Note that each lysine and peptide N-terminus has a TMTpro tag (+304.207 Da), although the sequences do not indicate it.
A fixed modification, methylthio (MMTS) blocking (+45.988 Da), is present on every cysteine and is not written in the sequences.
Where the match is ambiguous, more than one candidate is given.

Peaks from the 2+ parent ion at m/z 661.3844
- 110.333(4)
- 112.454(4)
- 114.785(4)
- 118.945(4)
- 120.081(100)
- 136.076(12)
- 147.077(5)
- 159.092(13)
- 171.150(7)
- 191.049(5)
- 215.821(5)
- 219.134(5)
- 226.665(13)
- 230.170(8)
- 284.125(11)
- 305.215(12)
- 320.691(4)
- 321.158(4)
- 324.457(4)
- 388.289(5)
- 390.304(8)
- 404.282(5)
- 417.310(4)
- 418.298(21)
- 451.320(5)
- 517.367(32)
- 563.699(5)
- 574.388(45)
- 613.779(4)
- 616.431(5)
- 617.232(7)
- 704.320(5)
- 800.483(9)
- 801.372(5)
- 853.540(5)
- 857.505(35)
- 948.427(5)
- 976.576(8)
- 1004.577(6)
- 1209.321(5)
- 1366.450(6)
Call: LVGPEGFVVT, probability 0.99
Theoretical neutral mass: 1320.7614 Da | Precursor mass error: -5.4 ppm | Intensity explained: 63% | From protein: C-1-tetrahydrofolate synthase, cytoplasmic (MTHFD1, P11586) | Organism: Homo sapiens | Termini: one end was not made by the enzyme | Order taken from the database: P4-E5, V9-T10
Ions assigned: 219.134 [y2]; 418.298 [b1]; 517.367 [b2]; 574.388 [b3]; 800.483 [b5]; 857.505 [b6]; 1004.577 [b7]; 390.304 [a1]; 976.576 [a7]; 284.125 [internal GPE]; 120.081 [F immonium]; 305.215 [cleaved tag]

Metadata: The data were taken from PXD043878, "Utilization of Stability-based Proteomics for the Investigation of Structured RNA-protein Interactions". Sample organism: Homo sapiens. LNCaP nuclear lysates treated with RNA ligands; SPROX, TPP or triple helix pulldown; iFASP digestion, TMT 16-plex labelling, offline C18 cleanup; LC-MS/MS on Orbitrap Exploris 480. Recorded for this sample: strain: LNCaP; material: nuclear lysate. Digest: trypsin. Instrument used: Orbitrap Exploris 480. Fragmentation used: HCD.